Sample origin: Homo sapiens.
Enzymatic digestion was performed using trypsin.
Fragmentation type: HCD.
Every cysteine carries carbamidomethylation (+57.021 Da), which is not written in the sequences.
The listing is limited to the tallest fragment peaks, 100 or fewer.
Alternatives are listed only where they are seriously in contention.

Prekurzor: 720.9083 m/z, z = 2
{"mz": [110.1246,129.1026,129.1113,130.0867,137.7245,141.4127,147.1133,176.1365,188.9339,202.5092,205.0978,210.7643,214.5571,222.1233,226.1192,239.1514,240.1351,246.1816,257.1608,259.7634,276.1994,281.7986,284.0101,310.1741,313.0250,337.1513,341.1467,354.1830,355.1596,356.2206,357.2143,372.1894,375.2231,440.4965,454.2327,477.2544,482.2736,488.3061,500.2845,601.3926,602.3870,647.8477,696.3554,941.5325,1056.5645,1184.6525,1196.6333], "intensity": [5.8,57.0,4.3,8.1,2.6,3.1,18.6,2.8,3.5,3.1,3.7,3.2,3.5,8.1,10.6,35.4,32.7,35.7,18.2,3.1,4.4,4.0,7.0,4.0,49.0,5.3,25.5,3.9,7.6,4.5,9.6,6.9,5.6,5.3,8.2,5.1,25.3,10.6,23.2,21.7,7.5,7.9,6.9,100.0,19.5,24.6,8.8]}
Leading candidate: KQKDPQDILEVK (0.99)
Modifications: none
Molecular formula: C63H109N17O21
Taxon: Homo sapiens
Stretches of unproven order: K1-Q2, P5-D7
Fragment ions:
ion	m/z
y(8)	941.5325
y(1)-H2O	129.1026
y(2)	246.1816
b(2)-H2O	239.1514
b(2)-NH3	240.1351
internal DPQ	341.1467
b(4)-H2O	482.2736
y(10)	1184.6525
b(4)	500.2845
y(5)	601.3926
y(9)	1056.5645
y(1)	147.1133
b(2)	257.1608
internal PQ	226.1192
y(4)	488.3061
y(3)-H2O	357.2143
internal PQDI	454.2327
y(1)-NH3	130.0867
b(11)++	647.8477
internal QKD	372.1894
internal PQDILE	696.3554
y(3)	375.2231
b(8)++	477.2544
internal ILE	356.2206